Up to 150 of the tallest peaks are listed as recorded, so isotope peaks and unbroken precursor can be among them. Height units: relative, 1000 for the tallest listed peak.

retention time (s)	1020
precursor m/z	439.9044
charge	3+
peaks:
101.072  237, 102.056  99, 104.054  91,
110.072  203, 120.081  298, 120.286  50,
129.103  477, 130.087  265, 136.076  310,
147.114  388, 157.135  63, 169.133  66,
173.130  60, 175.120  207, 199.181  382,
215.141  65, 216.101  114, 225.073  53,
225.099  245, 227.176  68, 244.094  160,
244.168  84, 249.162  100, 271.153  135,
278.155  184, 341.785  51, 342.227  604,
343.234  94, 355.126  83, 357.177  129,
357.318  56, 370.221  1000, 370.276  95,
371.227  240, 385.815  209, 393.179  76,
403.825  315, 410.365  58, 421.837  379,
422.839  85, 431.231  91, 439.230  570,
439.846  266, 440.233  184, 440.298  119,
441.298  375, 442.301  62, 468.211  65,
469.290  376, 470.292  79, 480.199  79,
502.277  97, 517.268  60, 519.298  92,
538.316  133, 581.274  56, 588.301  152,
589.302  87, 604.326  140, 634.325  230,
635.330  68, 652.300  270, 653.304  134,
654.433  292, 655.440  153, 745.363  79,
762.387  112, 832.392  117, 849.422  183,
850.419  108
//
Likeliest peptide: RGGVVSQDQLMK (99%)
PTMs: none
Theoretical neutral mass: 1316.6871 Da
Explained intensity: 47%
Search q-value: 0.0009
Species: Saccharomyces cerevisiae
Measured neutral mass: 1316.691 Da
Residues the ladder does not order: R1-G3, Q9-L10
Marked peaks: 147.114: y1 | 278.155: y2 | 519.298: y4 | 634.325: y5 | 762.387: y6 | 849.422: y7 | 271.153: b3 | 370.221: b4 | 469.290: b5 | 129.103: y1-18 | 130.087: y1-17 | 502.277: y4-17 | 745.363: y6-17 | 832.392: y7-17 | 538.316: b6-18 | 342.227: a4 | 441.298: a5 | 357.177: int DQL | 101.072: immonium Q | 104.054: immonium M | 343.234: a4 isotope | 371.227: b4 isotope | 442.301: a5 isotope | 470.292: b5 isotope | 635.330: y5 isotope | 850.419: y7 isotope

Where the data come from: Organism: Saccharomyces cerevisiae. Sample conditions: material: mitochondria; genotype: fmp40 deletion; method: Orbitrap Exploris 480, DDA positive mode. Protein cleavage by trypsin. The method of fragmentation was HCD.